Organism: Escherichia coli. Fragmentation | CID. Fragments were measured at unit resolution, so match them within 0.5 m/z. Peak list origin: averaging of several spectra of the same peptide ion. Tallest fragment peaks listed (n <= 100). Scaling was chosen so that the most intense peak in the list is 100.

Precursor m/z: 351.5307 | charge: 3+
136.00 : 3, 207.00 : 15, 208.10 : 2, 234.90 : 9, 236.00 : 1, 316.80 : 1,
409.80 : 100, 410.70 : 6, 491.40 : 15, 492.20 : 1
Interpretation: AYGEFLKPK
Est. probability: 90%
Formula: C51H77N11O13
Bond coverage: 2 of 8
Fragment matches:
mz,ion
136.00,imm(Y)
207.00,a2
234.90,b2 or y4-NH3 2+
409.80,y7 2+
491.40,y8 2+